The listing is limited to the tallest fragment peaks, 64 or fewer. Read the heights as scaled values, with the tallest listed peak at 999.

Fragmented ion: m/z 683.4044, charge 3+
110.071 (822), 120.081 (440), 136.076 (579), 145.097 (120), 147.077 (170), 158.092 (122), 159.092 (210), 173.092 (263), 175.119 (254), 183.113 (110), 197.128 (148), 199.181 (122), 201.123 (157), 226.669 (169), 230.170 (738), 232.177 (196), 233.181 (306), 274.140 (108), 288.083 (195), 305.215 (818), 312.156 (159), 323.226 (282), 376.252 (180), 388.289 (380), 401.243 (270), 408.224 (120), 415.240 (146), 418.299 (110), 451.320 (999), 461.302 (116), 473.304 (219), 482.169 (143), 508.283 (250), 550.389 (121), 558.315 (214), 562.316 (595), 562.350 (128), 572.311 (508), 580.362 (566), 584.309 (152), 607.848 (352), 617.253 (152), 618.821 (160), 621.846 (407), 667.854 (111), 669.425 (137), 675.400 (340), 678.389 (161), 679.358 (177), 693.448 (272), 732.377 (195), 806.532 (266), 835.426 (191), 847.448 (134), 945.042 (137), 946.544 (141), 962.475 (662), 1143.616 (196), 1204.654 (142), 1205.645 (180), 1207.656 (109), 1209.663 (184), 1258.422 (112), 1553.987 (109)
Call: [+304.2071]-K[+304.2071]C[+45.9877]EQVLIEK[+304.2071] (confident)
Modifications: a TMTpro tag on the N-terminus, a TMTpro tag on K1, methylthio (MMTS) blocking on C2 and a TMTpro tag on K9; Chemical formula: C72[13C]21H161N15[15N]6O24S2; Explained intensity: 27%; Protein's organism: Homo sapiens; Measured neutral mass: 2047.191 Da; Order taken from the database: K1-E3
Fragment matches:
- 451.320: y1
- 580.362: y2
- 693.448: y3
- 806.532: y4
- 508.283: b3^2
- 1143.616: b4
- 572.311: b4^2
- 621.846: b5^2
- 678.389: b6^2
- 562.350: y2-18
- 305.215: whole tag

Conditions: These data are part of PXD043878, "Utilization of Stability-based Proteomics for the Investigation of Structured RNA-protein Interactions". The specimen is from Homo sapiens. Conditions of this sample: strain: LNCaP; material: nuclear lysate. Enzyme: trypsin. Mass spectrometer Orbitrap Exploris 480, fragmentation HCD.